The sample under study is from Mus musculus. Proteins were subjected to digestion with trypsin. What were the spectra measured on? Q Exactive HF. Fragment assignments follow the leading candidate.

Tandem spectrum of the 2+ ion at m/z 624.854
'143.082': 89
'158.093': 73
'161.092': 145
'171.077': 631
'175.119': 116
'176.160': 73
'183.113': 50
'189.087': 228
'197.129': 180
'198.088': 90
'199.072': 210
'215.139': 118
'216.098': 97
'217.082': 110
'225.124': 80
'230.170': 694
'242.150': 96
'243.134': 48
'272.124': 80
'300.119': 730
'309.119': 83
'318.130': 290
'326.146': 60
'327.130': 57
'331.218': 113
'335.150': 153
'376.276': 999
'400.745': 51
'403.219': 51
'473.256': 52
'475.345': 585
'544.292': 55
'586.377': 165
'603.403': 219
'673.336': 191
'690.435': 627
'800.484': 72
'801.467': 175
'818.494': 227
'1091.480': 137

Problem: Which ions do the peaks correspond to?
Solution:
  376.276 y(1) +K[+229.1629]
  475.345 y(2) +V
  603.403 y(3) +Q
  690.435 y(4) +S
  818.494 y(5) +Q
  189.087 b(2) +TS
  318.130 b(3) +E
  586.377 y(3)-NH3
  800.484 y(5)-H2O
  801.467 y(5)-NH3
  400.745 y(5)-H2O^2+
  171.077 b(2)-H2O
  300.119 b(3)-H2O
  161.092 a(2)
  198.088 QS-H2O internal
  199.072 SE-H2O internal
  215.139 EI-CO internal
  216.098 QS internal
  217.082 SE internal
  225.124 EI-H2O internal
  242.150 IQ internal
  243.134 EI internal
  230.170 whole tag

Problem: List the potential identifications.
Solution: TSEIQSQVK[+229.1629] (confident, 99%)

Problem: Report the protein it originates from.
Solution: Apolipoprotein A-II (Apoa2, Q6LD55), residues 54 to 62.

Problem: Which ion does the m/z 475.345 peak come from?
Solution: The ion y(2) gives the peak at m/z 475.345; it corresponds to the last 2 residues (VK), charge 1+.

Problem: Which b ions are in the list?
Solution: b2 and b3.